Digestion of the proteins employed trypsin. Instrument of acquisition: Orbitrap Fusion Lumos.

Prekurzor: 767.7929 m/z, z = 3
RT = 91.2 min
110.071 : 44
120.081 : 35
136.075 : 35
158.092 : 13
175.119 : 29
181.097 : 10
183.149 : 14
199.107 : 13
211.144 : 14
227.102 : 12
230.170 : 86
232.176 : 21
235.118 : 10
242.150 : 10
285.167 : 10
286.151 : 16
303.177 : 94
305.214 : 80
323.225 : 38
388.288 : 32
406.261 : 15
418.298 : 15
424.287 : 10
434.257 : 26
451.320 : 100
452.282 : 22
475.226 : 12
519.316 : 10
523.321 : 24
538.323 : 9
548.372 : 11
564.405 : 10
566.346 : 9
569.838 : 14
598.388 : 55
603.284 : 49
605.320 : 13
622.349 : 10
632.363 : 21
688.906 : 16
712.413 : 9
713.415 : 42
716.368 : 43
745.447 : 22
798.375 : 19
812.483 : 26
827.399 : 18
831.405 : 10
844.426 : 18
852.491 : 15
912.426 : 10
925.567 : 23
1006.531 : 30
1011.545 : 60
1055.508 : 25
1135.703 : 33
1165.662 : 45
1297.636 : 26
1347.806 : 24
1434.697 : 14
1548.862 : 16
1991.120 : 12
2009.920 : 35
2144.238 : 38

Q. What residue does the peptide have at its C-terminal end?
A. K, that is, lysine.

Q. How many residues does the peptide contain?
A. The peptide has 12 residues.

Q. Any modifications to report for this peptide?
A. Yes: a TMTpro tag on the N-terminus, a TMTpro tag on K4 and a TMTpro tag on K12.

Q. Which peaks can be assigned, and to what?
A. imm(F) = 120.081 | intact tag = 305.214 | a1 = 406.261 | b1 = 434.257 | y1 = 451.320 | b4^2+ = 519.316 | internal-PILVD = 538.323 | y2 = 598.388 | b3 = 605.320 | b6^2+ = 632.363 | b7^2+ = 688.906 | y3 = 713.415 | b8^2+ = 745.447 | y4 = 812.483 | b10^2+ = 852.491 | y5 = 925.567 | y7 = 1135.703

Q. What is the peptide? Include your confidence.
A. [TMTpro]-EGNK[TMTpro]EPILVDFK[TMTpro] (confidence 99%)

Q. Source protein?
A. Protein SON (Son, Q9QX47), residues 2347 to 2358.

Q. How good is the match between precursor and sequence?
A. The error is +0.3 ppm relative to the theoretical m/z of 767.7927.

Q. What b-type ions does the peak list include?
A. b1, b3, b4, b6, b7, b8 and b10.